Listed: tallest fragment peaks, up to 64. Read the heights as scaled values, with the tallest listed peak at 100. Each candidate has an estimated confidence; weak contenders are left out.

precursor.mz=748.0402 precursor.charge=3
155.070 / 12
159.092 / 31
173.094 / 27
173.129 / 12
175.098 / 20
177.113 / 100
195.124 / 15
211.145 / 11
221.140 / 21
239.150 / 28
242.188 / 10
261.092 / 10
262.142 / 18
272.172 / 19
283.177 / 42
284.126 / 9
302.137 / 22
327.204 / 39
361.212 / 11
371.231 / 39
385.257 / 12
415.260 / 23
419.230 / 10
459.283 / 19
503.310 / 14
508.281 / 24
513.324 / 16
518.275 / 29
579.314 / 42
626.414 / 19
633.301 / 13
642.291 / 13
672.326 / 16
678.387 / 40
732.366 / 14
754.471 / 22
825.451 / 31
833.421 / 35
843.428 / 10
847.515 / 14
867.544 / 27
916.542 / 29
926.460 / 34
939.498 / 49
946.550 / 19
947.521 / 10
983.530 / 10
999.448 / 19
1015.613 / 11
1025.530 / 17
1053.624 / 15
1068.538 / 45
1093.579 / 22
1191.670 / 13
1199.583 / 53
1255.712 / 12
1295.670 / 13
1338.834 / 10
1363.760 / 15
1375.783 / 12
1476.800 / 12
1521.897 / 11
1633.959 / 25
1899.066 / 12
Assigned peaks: y2 +DK = 262.142, y3 +V = 361.212, y4 +F = 508.281, y5 +A = 579.314, y6 +V = 678.387, y7 +F = 825.451, y8 +N = 939.498, y9 +E = 1068.538, y10 +M = 1199.583, b2 +AT = 173.094, b3 +E = 302.137, b6 +EQL = 672.326, b7 +K[+43.0058] = 843.428, b3-H2O = 284.126, b8-H2O = 926.460, b9-H2O = 1025.530
Best candidate: ATEEQLK[+43.0058]TVMENFVAFVDK, strong, 90%
Modified residues: carbamylation on K7
Calculated mass: 2241.0987 Da
Bonds covered: 13 of 18
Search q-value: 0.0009
From protein: Albumin (ALB, P02769)
Residues: 562-580
Protein's organism: Bos taurus
Neutral mass: 2241.099 Da

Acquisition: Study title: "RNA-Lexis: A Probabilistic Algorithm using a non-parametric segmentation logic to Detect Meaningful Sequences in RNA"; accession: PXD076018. The sample derives from Homo sapiens. Proteolysis: trypsin. The instrument was Orbitrap Exploris 480. Where isotope peaks gave a fragment's charge, it was converted to its singly charged m/z.